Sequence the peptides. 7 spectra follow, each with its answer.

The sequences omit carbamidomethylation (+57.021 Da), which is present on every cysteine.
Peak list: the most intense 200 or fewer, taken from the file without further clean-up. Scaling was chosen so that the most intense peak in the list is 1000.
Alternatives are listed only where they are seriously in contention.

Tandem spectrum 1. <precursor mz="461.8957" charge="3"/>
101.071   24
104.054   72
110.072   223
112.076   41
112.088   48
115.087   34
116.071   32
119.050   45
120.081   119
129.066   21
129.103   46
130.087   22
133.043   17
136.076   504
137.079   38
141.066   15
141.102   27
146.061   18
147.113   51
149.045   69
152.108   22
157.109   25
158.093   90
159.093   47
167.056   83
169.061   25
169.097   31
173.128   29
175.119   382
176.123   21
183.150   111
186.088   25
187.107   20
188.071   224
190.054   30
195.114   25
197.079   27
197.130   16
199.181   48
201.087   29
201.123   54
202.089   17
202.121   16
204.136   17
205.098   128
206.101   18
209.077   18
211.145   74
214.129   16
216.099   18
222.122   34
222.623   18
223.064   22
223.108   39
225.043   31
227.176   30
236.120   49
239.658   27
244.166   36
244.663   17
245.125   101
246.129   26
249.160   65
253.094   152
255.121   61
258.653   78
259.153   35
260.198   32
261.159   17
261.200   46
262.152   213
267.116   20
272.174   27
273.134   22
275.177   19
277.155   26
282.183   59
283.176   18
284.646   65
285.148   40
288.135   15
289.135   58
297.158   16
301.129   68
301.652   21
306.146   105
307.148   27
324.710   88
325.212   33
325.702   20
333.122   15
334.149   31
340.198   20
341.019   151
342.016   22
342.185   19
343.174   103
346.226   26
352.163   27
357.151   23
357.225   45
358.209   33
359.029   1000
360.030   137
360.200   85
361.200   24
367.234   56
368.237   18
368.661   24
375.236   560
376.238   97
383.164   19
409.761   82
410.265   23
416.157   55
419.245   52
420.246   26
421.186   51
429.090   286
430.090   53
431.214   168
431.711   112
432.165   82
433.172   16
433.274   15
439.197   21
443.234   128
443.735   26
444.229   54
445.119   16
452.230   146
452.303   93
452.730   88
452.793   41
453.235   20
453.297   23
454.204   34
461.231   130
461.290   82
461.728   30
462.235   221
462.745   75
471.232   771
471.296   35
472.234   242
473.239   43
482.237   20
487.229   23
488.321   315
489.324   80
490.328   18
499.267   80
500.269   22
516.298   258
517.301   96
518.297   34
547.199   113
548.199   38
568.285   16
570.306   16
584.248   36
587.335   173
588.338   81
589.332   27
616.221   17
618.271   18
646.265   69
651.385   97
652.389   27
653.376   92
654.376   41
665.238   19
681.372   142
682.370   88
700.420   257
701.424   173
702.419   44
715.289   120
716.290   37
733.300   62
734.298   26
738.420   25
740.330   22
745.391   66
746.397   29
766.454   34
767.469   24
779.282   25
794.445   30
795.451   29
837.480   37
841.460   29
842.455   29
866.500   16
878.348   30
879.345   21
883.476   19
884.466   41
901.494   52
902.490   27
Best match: MYHDVSYLLSR (confident, 99%)
PTMs: none
Precursor mass error: -0.0 ppm
Residues whose order the peaks leave open: M1-D4
Identified fragments:
- M immonium, 104.05
- H immonium, 110.07
- R-NH3 immonium, 112.09
- Y immonium, 136.08
- Y immonium M+1, 137.08
- y1-H2O, 157.11
- y1-NH3, 158.09
- y1, 175.12
- y1 M+1, 176.12
- y4^2, 244.66
- y2-NH3, 245.13
- y2-NH3 M+1, 246.13
- y2, 262.15
- a2, 267.12
- internal HDV, 352.16
- y3-H2O, 357.23
- y3-NH3, 358.21
- y3, 375.24
- y3 M+1, 376.24
- internal YHD, 416.16
- y7^2, 419.25
- internal HDVS, 439.20
- y4-NH3, 471.30
- y4, 488.32
- y4 M+1, 489.32
- y4 M+2, 490.33
- b4, 547.20
- b4 M+1, 548.20
- a5, 618.27
- b5, 646.27
- y5, 651.39
- y5 M+1, 652.39
- b6-H2O, 715.29
- b6-H2O M+1, 716.29
- b6, 733.30
- b6 M+1, 734.30
- y6, 738.42
- y7, 837.48
- b7-H2O, 878.35
- b7-H2O M+1, 879.35

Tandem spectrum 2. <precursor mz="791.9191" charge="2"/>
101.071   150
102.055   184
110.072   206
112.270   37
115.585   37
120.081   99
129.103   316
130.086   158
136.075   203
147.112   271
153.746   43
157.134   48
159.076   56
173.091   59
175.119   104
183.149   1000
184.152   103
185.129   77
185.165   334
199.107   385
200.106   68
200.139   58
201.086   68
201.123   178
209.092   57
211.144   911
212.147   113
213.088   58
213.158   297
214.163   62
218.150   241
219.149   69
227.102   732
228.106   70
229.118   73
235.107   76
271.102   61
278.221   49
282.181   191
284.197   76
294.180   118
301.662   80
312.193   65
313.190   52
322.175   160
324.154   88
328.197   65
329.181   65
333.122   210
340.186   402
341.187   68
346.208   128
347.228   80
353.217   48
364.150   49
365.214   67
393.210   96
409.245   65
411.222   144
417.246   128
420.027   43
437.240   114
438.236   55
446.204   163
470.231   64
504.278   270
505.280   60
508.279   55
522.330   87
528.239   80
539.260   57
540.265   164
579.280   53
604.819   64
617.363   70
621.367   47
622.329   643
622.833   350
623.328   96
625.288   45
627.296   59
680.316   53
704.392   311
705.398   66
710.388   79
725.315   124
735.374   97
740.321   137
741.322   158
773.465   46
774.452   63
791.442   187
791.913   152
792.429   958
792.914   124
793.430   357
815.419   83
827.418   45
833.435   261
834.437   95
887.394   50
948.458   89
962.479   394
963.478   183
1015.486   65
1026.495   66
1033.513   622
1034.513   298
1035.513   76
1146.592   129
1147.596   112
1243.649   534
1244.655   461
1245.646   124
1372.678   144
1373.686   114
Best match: LPEPLAEESLSAQAK (confident, 99%)
PTMs: none
Precursor mass error: -0.9 ppm
Residues whose order the peaks leave open: none
Identified fragments:
- Q immonium, 101.07
- E immonium, 102.06
- y1-H2O, 129.10
- y1-NH3, 130.09
- y1, 147.11
- internal LA-CO, 157.13
- internal SA, 159.08
- internal AE-CO, 173.09
- a2, 183.15
- a2 M+1, 184.15
- internal LA, 185.13
- internal PE-CO, 199.11
- y2-H2O, 200.14
- internal AE, 201.09
- y2-NH3, 201.12
- internal PE-H2O, 209.09
- b2, 211.14
- b2 M+1, 212.15
- y2, 218.15
- internal PE, 227.10
- internal PE M+1, 228.11
- internal PLA, 282.18
- a3, 312.19
- b3-H2O, 322.18
- internal PEP, 324.15
- y3-H2O, 328.20
- y3-NH3, 329.18
- b3, 340.19
- b3 M+1, 341.19
- y3, 346.21
- a4, 409.25
- internal EPLA, 411.22
- y4, 417.25
- b4, 437.24
- y5, 504.28
- y5 M+1, 505.28
- internal PEPLA, 508.28
- internal PLAEE, 540.27
- y6, 617.36
- b6, 621.37
- y12^2, 622.33
- y12^2 M+1, 622.83
- internal PLAEES, 627.30
- y7, 704.39
- y7 M+1, 705.40
- y14^2, 735.37
- y8-H2O, 815.42
- y8, 833.44
- y8 M+1, 834.44
- b9-H2O, 948.46
- y9, 962.48
- y9 M+1, 963.48
- y10, 1033.51
- y10 M+1, 1034.51
- y10 M+2, 1035.51
- y11, 1146.59
- y11 M+1, 1147.60
- y12, 1243.65
- y12 M+1, 1244.66
- y13, 1372.68
- y13 M+1, 1373.69

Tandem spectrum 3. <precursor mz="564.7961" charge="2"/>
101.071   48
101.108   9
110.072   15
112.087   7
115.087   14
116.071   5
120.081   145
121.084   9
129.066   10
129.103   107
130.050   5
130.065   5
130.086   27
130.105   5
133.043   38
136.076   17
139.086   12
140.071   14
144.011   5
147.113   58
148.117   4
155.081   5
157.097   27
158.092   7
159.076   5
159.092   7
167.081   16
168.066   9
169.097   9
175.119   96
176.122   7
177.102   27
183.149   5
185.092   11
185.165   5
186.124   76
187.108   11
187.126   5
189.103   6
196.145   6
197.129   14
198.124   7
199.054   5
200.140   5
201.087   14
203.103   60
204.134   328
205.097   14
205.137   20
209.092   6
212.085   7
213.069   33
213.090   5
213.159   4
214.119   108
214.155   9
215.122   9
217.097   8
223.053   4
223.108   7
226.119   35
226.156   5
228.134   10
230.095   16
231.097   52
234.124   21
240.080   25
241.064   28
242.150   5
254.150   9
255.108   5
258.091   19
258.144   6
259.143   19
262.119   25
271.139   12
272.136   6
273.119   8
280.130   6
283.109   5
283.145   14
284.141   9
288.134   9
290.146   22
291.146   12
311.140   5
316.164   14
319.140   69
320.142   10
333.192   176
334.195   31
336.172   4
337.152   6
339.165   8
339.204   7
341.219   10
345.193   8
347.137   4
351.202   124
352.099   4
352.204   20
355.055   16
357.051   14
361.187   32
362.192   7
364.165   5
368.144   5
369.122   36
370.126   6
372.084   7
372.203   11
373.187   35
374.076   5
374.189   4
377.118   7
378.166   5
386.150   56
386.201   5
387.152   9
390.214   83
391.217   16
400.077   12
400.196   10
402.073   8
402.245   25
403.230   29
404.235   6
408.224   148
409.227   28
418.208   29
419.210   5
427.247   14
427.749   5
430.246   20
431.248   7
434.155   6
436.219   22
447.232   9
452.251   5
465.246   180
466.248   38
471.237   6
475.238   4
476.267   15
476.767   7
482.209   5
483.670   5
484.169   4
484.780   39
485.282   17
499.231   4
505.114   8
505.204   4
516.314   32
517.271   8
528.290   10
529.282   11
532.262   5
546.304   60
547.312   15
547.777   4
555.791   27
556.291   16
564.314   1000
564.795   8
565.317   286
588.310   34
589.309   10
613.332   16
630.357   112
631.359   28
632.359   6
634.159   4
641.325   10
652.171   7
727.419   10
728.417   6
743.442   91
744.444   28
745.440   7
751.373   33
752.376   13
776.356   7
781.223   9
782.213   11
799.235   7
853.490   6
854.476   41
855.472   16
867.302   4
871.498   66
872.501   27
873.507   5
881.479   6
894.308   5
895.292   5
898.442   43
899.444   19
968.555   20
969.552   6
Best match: CPQINLIDR (confident, 99%)
PTMs: only the fixed ones
Precursor mass error: +1.7 ppm
Residues whose order the peaks leave open: none
Identified fragments:
- Q immonium, 101.07
- R-NH3 immonium, 112.09
- a1, 133.04
- y1-NH3, 158.09
- y1, 175.12
- y1 M+1, 176.12
- a2, 230.10
- b2-H2O, 240.08
- b2, 258.09
- y2-H2O, 272.14
- y2-NH3, 273.12
- y2, 290.15
- internal PQI, 339.20
- internal INL, 341.22
- b3-NH3, 369.12
- b3-NH3 M+1, 370.13
- b3, 386.15
- y3-NH3, 386.20
- b3 M+1, 387.15
- y3, 403.23
- y3 M+1, 404.24
- y7-H2O^2, 427.25
- y7-H2O^2 M+1, 427.75
- a4, 471.24
- y8-NH3^2, 476.27
- y8-NH3^2 M+1, 476.77
- b4-NH3, 482.21
- y8^2, 484.78
- y8^2 M+1, 485.28
- b4, 499.23
- y4, 516.31
- precursor-H2O^2, 555.79
- precursor-H2O^2 M+1, 556.29
- precursor^2, 564.80
- y5-NH3, 613.33
- y5, 630.36
- y5 M+1, 631.36
- y5 M+2, 632.36
- y6, 743.44
- y6 M+1, 744.44
- y7-H2O, 853.49
- y7-NH3, 854.48
- y7-NH3 M+1, 855.47
- y7, 871.50
- y7 M+1, 872.50
- y7 M+2, 873.51
- y8, 968.56
- y8 M+1, 969.55

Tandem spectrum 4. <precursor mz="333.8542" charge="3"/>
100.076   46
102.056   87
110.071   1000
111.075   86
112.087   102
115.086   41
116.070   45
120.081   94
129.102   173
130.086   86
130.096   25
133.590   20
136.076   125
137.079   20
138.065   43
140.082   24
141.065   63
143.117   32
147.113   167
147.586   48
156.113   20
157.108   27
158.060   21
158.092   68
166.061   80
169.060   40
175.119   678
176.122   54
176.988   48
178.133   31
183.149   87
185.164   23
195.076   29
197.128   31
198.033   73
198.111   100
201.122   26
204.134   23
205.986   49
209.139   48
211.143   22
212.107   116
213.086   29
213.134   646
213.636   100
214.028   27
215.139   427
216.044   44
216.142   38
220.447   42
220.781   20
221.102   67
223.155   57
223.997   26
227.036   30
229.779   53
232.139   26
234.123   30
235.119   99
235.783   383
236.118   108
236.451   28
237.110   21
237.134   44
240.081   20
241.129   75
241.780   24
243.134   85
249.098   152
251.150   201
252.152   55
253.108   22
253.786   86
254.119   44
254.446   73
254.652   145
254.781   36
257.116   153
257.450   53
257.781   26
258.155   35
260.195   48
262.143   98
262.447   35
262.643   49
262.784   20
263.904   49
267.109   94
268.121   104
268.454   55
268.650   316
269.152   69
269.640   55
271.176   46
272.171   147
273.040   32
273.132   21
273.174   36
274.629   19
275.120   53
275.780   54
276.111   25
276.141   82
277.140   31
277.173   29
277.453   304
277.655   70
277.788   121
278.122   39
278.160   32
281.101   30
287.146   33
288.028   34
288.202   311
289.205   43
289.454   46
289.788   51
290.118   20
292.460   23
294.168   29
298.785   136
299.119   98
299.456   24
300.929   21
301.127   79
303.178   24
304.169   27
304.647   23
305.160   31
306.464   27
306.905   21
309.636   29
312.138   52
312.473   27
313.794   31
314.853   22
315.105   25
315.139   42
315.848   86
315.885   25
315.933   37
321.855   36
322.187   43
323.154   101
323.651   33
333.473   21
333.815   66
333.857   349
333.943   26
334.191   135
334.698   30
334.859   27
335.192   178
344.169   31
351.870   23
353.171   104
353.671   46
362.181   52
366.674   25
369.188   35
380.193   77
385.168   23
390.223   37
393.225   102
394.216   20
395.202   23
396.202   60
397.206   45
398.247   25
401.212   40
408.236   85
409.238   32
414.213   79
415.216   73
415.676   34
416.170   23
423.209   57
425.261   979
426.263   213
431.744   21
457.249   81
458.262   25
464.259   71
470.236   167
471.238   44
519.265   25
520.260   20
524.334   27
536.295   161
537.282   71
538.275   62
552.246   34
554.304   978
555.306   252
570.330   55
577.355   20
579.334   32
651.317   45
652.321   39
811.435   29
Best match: HREIAAFR (confident, 99%)
PTMs: none
Precursor mass error: -0.2 ppm
Residues whose order the peaks leave open: none
Identified fragments:
- E immonium, 102.06
- H immonium, 110.07
- H immonium M+1, 111.08
- R-NH3 immonium, 112.09
- F immonium, 120.08
- b2^2, 147.59
- y1-H2O, 157.11
- y1-NH3, 158.09
- y1, 175.12
- y1 M+1, 176.12
- b3^2, 212.11
- b4^2, 268.65
- b4^2 M+1, 269.15
- b2-NH3, 277.14
- b2, 294.17
- b5^2, 304.17
- y2-NH3, 305.16
- y2, 322.19
- y3, 393.23
- b3, 423.21
- y7^2, 431.74
- y4, 464.26
- b4-NH3, 519.27
- b4, 536.30
- y5, 577.36

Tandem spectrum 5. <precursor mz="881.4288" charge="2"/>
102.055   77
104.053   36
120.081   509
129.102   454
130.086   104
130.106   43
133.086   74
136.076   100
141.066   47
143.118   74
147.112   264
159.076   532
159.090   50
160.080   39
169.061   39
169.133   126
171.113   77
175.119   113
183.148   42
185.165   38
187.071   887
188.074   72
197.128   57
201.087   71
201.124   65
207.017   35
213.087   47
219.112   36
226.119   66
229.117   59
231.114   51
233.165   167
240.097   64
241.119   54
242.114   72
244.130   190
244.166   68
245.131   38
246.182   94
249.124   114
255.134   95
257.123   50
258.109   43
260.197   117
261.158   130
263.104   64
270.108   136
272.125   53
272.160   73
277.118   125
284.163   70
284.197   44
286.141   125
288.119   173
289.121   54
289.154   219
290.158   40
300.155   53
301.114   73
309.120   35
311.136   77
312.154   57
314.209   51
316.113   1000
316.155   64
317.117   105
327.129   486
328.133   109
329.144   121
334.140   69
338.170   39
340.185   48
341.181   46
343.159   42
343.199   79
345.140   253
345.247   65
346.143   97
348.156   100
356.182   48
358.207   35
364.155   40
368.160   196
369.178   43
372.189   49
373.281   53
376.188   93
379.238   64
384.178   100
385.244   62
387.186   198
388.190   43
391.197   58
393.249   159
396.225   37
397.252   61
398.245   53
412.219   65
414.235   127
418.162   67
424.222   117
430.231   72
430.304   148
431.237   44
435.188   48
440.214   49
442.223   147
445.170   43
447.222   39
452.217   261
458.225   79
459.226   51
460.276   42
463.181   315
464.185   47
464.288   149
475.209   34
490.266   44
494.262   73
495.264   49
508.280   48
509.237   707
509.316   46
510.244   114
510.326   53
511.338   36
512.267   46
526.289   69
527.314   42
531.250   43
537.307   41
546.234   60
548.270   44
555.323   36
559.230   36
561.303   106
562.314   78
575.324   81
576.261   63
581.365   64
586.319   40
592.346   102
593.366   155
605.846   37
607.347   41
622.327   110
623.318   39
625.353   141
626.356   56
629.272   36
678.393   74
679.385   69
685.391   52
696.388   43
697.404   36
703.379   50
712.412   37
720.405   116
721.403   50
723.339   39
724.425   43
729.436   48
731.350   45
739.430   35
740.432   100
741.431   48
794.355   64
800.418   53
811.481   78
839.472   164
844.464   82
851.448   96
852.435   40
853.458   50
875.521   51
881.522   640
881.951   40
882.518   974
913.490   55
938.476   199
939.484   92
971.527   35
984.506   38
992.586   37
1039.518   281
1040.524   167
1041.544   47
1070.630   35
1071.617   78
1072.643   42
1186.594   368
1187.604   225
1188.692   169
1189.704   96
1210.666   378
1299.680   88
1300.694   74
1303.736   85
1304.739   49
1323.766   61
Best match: DAEFLFTSMQQAFVK (confident, 99%)
PTMs: none
Precursor mass error: -0.7 ppm
Residues whose order the peaks leave open: D1-A2
Identified fragments:
- E immonium, 102.06
- M immonium, 104.05
- F immonium, 120.08
- y1-H2O, 129.10
- y1-NH3, 130.09
- y1-H2O M+1, 130.11
- y1, 147.11
- a2, 159.08
- a2 M+1, 160.08
- b2-H2O, 169.06
- b2, 187.07
- b2 M+1, 188.07
- y2, 246.18
- a3, 288.12
- a3 M+1, 289.12
- b3, 316.11
- b3 M+1, 317.12
- internal AEF, 348.16
- y3, 393.25
- a4, 435.19
- b4-H2O, 445.17
- b4, 463.18
- b4 M+1, 464.19
- y4, 464.29
- a5, 548.27
- y5-NH3, 575.32
- b5, 576.26
- y5, 592.35
- y6-NH3, 703.38
- y6, 720.41
- y6 M+1, 721.40
- b6, 723.34
- y7, 851.45
- y8, 938.48
- y8 M+1, 939.48
- y9, 1039.52
- y9 M+1, 1040.52
- y10, 1186.59
- y10 M+1, 1187.60
- y11, 1299.68
- y11 M+1, 1300.69

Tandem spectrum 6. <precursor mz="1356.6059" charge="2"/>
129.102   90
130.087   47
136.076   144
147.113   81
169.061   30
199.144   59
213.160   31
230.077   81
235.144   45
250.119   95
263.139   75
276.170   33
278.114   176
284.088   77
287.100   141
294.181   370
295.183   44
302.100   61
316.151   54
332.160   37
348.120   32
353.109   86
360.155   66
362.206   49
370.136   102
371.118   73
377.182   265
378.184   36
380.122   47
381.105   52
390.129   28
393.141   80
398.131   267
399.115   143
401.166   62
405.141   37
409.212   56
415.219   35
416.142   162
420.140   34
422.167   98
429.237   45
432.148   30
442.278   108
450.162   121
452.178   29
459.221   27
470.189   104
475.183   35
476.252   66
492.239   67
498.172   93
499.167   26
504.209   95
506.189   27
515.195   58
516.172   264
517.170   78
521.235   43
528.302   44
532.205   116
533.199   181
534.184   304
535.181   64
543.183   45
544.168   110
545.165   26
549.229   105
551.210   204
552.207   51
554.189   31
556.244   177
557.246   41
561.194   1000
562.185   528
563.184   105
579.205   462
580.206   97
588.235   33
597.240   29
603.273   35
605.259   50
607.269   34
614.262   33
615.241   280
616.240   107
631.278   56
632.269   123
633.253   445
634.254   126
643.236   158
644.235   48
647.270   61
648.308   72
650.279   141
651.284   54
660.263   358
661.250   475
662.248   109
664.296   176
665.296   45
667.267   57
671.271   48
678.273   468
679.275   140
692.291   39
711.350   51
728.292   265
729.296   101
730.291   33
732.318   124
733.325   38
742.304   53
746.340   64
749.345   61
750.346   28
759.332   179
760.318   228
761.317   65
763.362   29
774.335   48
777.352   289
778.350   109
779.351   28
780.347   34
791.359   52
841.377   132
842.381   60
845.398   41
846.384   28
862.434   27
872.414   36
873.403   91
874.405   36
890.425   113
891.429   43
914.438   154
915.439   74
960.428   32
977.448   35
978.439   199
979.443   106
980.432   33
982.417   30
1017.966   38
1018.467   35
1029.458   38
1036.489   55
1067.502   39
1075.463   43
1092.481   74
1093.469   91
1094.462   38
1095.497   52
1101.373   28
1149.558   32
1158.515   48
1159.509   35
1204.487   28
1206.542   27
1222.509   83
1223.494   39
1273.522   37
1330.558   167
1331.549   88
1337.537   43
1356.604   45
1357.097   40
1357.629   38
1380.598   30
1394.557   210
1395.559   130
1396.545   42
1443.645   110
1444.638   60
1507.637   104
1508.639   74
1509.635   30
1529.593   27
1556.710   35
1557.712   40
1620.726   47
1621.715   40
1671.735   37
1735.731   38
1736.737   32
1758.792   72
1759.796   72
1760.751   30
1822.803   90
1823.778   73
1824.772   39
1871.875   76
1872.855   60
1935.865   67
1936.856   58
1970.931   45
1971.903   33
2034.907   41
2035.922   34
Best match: EGDNYVVLSDILGDEDHLGDM[+15.9949]DFK (confident, 99%)
PTMs: oxidation on M21
Precursor mass error: +2.4 ppm
Residues whose order the peaks leave open: E1-D3
Identified fragments:
- y1-H2O, 129.10
- y1-NH3, 130.09
- Y immonium, 136.08
- y1, 147.11
- b2-H2O, 169.06
- internal VV, 199.14
- internal VL, 213.16
- internal DN, 230.08
- internal YV-CO, 235.14
- internal NY-CO, 250.12
- internal YV, 263.14
- y2-H2O, 276.17
- internal NY, 278.11
- b3-H2O, 284.09
- internal GDN, 287.10
- y2, 294.18
- y2 M+1, 295.18
- b3, 302.10
- internal LSD, 316.15
- internal YVV, 362.21
- internal NYV, 377.18
- internal NYV M+1, 378.18
- internal DNY, 393.14
- b4-H2O, 398.13
- b4-NH3, 399.12
- y3, 409.21
- internal VLSD, 415.22
- b4, 416.14
- internal LSDI, 429.24
- internal GDNY, 450.16
- internal NYVV, 476.25
- a5, 551.21
- y4, 556.24
- y4 M+1, 557.25
- b5-H2O, 561.19
- b5-NH3, 562.19
- b5-NH3 M+1, 563.18
- b5, 579.21
- b5 M+1, 580.21
- y5-CH4SO, 607.27
- a6, 650.28
- a6 M+1, 651.28
- b6-H2O, 660.26
- b6-NH3, 661.25
- b6-NH3 M+1, 662.25
- y6-CH4SO, 664.30
- y6-CH4SO M+1, 665.30
- y5, 671.27
- b6, 678.27
- b6 M+1, 679.28
- y6, 728.29
- y6 M+1, 729.30
- b7-H2O, 759.33
- b7-NH3, 760.32
- b7-NH3 M+1, 761.32
- y7, 841.38
- y7 M+1, 842.38
- a8, 862.43
- b8-H2O, 872.41
- b8-NH3, 873.40
- b8-NH3 M+1, 874.41
- b8, 890.43
- b8 M+1, 891.43
- y8-CH4SO, 914.44
- y8-CH4SO M+1, 915.44
- b9-NH3, 960.43
- b9, 977.45
- y8, 978.44
- y8 M+1, 979.44
- y18^2, 1017.97
- y18^2 M+1, 1018.47
- y9-CH4SO, 1029.46
- y19^2, 1067.50
- b10-NH3, 1075.46
- b10, 1092.48
- y9, 1093.47
- y9 M+1, 1094.46
- y10-CH4SO, 1158.52
- y10-CH4SO M+1, 1159.51
- y10-H2O, 1204.49
- y10, 1222.51
- y12-CH4SO, 1330.56
- y11, 1337.54
- precursor^2, 1356.60
- precursor^2 M+1, 1357.10
- y12, 1394.56
- y12 M+1, 1395.56
- y13-CH4SO, 1443.65
- y13-CH4SO M+1, 1444.64
- y13, 1507.64
- y13 M+1, 1508.64
- y13 M+2, 1509.64
- y14, 1620.73
- y15, 1735.73
- y15 M+1, 1736.74
- y16-CH4SO, 1758.79
- y16-CH4SO M+1, 1759.80
- y17-CH4SO, 1871.88
- y17, 1935.87
- y17 M+1, 1936.86
- y18-CH4SO, 1970.93

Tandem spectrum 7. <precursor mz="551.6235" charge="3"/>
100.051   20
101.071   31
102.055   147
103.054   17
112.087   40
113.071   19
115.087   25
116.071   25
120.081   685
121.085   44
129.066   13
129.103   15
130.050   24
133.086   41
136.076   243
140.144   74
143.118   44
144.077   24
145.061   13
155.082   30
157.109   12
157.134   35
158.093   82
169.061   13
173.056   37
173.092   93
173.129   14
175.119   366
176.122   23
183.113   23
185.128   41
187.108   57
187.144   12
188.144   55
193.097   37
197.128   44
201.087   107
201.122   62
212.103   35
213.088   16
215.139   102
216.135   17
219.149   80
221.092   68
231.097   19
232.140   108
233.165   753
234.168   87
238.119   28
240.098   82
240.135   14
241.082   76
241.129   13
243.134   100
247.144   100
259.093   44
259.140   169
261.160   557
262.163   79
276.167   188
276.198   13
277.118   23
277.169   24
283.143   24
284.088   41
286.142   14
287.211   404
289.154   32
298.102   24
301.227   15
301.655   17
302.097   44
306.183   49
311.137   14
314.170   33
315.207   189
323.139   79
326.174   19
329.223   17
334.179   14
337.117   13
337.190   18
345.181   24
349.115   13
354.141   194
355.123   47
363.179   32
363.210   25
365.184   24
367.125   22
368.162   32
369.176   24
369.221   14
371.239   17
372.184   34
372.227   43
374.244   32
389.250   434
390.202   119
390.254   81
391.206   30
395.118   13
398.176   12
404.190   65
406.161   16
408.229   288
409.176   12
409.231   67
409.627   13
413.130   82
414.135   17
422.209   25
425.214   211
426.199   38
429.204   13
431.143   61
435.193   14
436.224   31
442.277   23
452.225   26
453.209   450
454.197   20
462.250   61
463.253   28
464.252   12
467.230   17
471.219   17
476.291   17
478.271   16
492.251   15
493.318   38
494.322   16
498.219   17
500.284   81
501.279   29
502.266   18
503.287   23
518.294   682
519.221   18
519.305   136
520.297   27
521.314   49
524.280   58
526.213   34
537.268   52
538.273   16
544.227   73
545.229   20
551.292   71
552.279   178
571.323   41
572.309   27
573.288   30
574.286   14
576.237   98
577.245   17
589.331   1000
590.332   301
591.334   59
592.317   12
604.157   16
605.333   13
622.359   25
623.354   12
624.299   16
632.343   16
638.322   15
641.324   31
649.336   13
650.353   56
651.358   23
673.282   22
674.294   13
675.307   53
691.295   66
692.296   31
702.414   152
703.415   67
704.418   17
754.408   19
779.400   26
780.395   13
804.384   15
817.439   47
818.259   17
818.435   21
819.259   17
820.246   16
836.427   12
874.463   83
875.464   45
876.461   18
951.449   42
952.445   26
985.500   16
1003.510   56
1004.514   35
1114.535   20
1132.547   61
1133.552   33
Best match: FIFLEEGDIAEITR (confident, 99%)
PTMs: none
Precursor mass error: +1.8 ppm
Residues whose order the peaks leave open: F1-I2
Identified fragments:
- E immonium, 102.06
- R-NH3 immonium, 112.09
- F immonium, 120.08
- F immonium M+1, 121.09
- internal GD-CO, 145.06
- y1-H2O, 157.11
- internal IA-CO, 157.13
- y1-NH3, 158.09
- internal GD, 173.06
- internal AE-CO, 173.09
- y1, 175.12
- y1 M+1, 176.12
- internal IA, 185.13
- internal IT-CO, 187.14
- internal IT-H2O, 197.13
- internal AE, 201.09
- internal IT, 215.14
- internal EE-CO, 231.10
- a2, 233.17
- a2 M+1, 234.17
- internal EE-H2O, 241.08
- internal LE, 243.13
- internal EE, 259.09
- y2-NH3, 259.14
- b2, 261.16
- b2 M+1, 262.16
- y2, 276.17
- y2 M+1, 277.17
- internal EGD-H2O, 284.09
- internal GDI, 286.14
- internal EGD, 302.10
- internal IAE, 314.17
- y3-H2O, 371.24
- y3-NH3, 372.23
- internal IFL, 374.24
- y3, 389.25
- internal FLE, 390.20
- y3 M+1, 390.25
- internal FLE M+1, 391.21
- b3, 408.23
- b3 M+1, 409.23
- internal EEGD, 431.14
- a4, 493.32
- a4 M+1, 494.32
- y4-H2O, 500.28
- internal IFLE, 503.29
- y4, 518.29
- b4, 521.31
- y5-H2O, 571.32
- y5-NH3, 572.31
- y5, 589.33
- y5 M+1, 590.33
- y5 M+2, 591.33
- a5, 622.36
- b5-H2O, 632.34
- b5, 650.35
- b5 M+1, 651.36
- y6, 702.41
- y6 M+1, 703.42
- y6 M+2, 704.42
- b6, 779.40
- y7, 817.44
- y7 M+1, 818.44
- y8, 874.46
- y8 M+1, 875.46
- y8 M+2, 876.46
- b8, 951.45
- b8 M+1, 952.45
- y9-H2O, 985.50
- y9, 1003.51
- y9 M+1, 1004.51
- y10-H2O, 1114.54
- y10, 1132.55
- y10 M+1, 1133.55

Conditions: The protein sample was treated with trypsin for digestion. Spectra were acquired by HCD fragmentation; the instrument was Q Exactive HF.